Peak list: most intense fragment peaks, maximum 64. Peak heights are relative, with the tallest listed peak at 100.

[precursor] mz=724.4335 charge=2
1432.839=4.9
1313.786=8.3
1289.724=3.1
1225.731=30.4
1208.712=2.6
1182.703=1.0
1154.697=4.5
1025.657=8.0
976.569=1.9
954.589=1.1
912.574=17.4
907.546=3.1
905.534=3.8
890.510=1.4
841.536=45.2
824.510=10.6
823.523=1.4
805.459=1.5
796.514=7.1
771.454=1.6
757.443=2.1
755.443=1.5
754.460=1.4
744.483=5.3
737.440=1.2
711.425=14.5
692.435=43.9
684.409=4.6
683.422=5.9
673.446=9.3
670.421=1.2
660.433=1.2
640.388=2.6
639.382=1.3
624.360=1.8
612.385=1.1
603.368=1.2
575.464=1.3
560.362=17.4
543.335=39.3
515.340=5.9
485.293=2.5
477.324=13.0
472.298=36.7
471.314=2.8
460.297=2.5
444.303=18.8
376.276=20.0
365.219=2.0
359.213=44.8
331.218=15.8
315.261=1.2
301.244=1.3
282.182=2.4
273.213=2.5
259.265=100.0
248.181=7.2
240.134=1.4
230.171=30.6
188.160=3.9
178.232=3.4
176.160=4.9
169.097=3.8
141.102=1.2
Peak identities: 376.276 y1, 477.324 y2, 624.360 y3, 737.440 y4, 905.534 y6, 976.569 y7, 359.213 b1, 472.298 b2, 543.335 b3, 640.388 b4, 711.425 b5, 824.510 b6, 460.297 y2-17, 560.362 y3-64, 673.446 y4-64, 744.483 y5-64, 841.536 y6-64, 912.574 y7-64, 1025.657 y8-64, 907.546 b7-64, 331.218 a1, 444.303 a2, 515.340 a3, 796.514 a6, 692.435 parent-64^2, 240.134 internal APA, 282.182 internal IAP, 230.171 tag ion
Top candidate: [TMT6plex]-EIAPALM[Oxidation]TK[TMT6plex] [0.99]
Mods: a TMT 6/10/11-plex tag on the N-terminus, oxidation on M7 and a TMT 6/10/11-plex tag on K9
Molecular formula: C59[13C]8H116N12[15N]2O18S
Precursor mass error: +0.2 ppm
Intensity explained: 66%
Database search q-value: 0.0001
Protein: Large ribosomal subunit protein uL5 (rplE, P12877)
Species: Bacillus subtilis
Observed mass: 1446.852 Da

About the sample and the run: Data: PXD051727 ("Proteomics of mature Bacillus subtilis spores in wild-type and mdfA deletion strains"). The origin of the sample is Bacillus subtilis PY79. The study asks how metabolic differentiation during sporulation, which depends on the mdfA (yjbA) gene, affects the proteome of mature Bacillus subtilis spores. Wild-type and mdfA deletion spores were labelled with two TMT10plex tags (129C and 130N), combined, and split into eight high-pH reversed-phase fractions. Conditions of this sample: strain: PY79; material: mature spores; extract: high pH reversed-phase peptide fraction; fraction: 5. The peptides result from digestion with trypsin. Which instrument? Orbitrap Fusion.